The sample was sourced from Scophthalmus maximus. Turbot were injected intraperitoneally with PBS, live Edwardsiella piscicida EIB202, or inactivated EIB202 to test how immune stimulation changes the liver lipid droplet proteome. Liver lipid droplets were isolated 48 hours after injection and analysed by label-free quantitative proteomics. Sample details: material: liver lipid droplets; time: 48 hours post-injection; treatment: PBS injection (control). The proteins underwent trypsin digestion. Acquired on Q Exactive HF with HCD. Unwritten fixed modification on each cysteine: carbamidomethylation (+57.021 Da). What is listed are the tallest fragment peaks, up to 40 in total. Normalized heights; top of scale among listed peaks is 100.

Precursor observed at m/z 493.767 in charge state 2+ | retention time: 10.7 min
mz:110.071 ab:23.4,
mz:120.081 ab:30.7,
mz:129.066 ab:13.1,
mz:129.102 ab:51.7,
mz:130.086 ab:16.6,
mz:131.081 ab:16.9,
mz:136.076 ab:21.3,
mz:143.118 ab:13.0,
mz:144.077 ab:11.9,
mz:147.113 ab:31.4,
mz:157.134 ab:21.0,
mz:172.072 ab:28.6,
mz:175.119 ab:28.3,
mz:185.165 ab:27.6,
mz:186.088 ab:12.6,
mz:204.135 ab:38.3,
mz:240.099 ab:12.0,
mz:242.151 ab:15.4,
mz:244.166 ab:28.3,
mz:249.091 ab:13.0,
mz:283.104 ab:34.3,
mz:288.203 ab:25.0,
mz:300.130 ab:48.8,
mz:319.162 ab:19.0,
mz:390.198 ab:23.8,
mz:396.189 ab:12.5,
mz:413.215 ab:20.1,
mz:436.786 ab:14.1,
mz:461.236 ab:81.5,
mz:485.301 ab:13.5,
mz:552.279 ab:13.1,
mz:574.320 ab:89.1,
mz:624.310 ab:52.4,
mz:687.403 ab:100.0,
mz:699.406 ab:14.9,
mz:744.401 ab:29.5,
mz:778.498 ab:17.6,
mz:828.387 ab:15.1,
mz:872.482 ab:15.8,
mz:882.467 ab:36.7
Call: NGQLLAADGK, probability 0.99
Explained intensity: 58%; Cleavages seen: 9 of 9; Residues the ladder does not order: none
Peaks accounted for:
y1-H2O: 129.102
y1-NH3: 130.086
a2: 144.077
y1: 147.113
b2: 172.072
int(GQ): 186.088
y2: 204.135
int(QL): 242.151
b3-NH3: 283.104
b3: 300.130
y3: 319.162
y4: 390.198
b4-NH3: 396.189
b4: 413.215
y5: 461.236
y6: 574.320
y7: 687.403
y9: 872.482